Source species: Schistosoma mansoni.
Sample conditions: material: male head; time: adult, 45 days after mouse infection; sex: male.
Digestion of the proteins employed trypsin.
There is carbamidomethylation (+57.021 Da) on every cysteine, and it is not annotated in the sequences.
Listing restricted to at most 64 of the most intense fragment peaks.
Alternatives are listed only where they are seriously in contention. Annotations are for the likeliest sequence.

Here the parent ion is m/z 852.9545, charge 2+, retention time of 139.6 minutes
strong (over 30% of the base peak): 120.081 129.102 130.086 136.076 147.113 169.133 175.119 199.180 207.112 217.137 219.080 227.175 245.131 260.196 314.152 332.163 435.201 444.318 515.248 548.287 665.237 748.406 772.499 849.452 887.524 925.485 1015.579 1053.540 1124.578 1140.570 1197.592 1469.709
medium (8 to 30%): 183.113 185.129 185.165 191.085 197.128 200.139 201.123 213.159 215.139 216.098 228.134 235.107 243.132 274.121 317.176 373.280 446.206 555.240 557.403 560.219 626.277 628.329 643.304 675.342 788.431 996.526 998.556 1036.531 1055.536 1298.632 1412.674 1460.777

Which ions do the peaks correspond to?
m/z 147.11: y1
m/z 260.20: y2
m/z 373.28: y3
m/z 444.32: y4
m/z 557.40: y5
m/z 772.50: y7
m/z 887.52: y8
m/z 1015.58: y9
m/z 1460.78: y13
m/z 245.13: b2
m/z 332.16: b3
m/z 129.10: y1-H2O
m/z 130.09: y1-NH3
m/z 998.56: y9-NH3
m/z 314.15: b3-H2O
m/z 560.22: b5-NH3
m/z 217.14: a2
m/z 446.21: internal SMNL

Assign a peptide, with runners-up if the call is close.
{"IMSMNLQDSQIAILK": "very high, 99%"}

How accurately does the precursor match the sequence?
Theory gives m/z 852.9548; the error is then -0.3 ppm.

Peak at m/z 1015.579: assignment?
m/z 1015.579 is due to y9, that is, the last 9 residues (QDSQIAILK), charge 1+.

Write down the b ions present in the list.
b2 and b3.

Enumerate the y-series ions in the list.
y1, y2, y3, y4, y5, y7, y8, y9 and y13.